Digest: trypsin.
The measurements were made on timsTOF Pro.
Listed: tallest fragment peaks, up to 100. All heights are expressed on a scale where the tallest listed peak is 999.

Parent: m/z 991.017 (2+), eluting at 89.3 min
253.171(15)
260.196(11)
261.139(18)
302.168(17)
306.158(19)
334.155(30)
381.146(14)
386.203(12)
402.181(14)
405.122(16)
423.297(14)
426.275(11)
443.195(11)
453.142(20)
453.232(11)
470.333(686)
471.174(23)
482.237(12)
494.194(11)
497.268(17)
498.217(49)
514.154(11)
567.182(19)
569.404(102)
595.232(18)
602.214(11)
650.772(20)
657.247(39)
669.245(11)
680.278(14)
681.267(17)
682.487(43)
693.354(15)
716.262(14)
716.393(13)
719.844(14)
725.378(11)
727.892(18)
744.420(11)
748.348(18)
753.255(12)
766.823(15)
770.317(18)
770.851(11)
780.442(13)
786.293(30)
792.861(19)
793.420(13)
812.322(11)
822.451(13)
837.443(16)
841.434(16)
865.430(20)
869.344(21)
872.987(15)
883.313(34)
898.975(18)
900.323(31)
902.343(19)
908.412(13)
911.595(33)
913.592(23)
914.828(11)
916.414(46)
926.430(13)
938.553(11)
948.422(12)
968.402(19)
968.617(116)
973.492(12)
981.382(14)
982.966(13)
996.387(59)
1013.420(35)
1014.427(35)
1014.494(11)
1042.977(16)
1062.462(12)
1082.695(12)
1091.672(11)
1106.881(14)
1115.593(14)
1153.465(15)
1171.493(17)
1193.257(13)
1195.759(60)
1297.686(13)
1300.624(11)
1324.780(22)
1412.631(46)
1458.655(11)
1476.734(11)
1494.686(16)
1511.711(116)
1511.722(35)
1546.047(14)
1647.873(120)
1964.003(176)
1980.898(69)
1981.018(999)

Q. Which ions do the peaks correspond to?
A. 260.20 (y(2)+), 470.33 (y(4)+), 569.40 (y(5)+), 682.49 (y(6)+), 911.60 (y(8)+), 968.62 (y(9)+), 1195.76 (y(11)+), 1324.78 (y(12)+), 1647.87 (y(14)+), 334.16 (b(2)+), 657.25 (b(4)+), 786.29 (b(5)+), 900.32 (b(6)+), 1013.42 (b(7)+), 1171.49 (b(9)+), 1412.63 (b(11)+), 1511.71 (b(12)+), 883.31 (b(6)-NH3+), 996.39 (b(7)-NH3+), 1153.47 (b(9)-H2O+), 1494.69 (b(12)-NH3+), 306.16 (a(2)+), 1981.02 (precursor+), 386.20 (int. NLGT), 423.30 (int. LVPI), 453.14 (int. YC[Carbamidomethyl]E), 471.17 (int. FYC[Carbamidomethyl]), 1014.43 (b(7)+ iso1)

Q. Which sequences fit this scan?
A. WFYC[Carbamidomethyl]ENLGTQLVPIIK (confidence 0.99)

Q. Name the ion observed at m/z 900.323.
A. m/z 900.323 corresponds to b(6)+, i.e. the first 6 residues (WFYCEN), charge 1+.

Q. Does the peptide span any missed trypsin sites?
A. None were missed.